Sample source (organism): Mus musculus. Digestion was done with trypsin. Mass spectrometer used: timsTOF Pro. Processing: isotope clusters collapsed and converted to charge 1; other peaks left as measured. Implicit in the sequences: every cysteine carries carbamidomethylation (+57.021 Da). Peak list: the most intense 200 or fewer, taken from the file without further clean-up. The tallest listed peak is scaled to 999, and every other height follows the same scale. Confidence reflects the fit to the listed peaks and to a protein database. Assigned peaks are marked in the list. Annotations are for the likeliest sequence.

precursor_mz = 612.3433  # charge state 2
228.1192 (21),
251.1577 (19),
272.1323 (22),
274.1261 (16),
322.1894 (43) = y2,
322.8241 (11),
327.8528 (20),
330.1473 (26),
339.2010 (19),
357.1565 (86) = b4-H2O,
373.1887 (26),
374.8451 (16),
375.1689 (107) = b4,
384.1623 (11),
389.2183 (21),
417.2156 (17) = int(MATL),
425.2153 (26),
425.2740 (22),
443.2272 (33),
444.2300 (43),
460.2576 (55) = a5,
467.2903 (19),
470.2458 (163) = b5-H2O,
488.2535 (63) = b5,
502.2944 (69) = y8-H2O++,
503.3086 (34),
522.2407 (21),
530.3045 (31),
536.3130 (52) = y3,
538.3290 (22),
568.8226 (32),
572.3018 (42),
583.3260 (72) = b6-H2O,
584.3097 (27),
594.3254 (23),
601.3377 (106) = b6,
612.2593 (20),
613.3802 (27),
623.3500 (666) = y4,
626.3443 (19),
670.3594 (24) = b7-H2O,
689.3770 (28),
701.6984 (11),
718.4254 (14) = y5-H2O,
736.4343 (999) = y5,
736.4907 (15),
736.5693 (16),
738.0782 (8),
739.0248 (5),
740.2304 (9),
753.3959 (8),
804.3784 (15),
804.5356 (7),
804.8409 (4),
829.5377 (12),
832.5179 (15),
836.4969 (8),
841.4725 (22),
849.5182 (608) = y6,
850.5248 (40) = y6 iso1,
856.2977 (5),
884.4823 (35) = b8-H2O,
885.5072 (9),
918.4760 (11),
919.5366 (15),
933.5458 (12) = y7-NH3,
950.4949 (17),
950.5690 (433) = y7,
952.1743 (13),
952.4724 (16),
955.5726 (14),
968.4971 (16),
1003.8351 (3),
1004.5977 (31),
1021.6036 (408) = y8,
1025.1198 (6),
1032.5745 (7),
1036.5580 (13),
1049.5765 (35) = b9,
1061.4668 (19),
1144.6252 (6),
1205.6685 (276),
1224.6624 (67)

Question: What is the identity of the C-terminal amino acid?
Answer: Arginine, i.e. R.

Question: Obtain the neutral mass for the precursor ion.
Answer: With 1.00728 as the proton mass, (m/z − 1.00728) × 2 = 1222.672 Da.

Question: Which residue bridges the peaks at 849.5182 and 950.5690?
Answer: Gap of 101.0508 observed, consistent with residue mass 101.0477 for threonine (T).

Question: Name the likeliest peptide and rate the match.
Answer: AMATLLSK[hydroxyisobutyryl]FR [90%]

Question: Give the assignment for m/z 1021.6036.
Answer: mz=1021.6036; ion=y8; description=the last 8 residues (ATLLSKFR), charge 1+

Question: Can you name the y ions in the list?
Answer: y2, y3, y4, y5, y6, y7 and y8.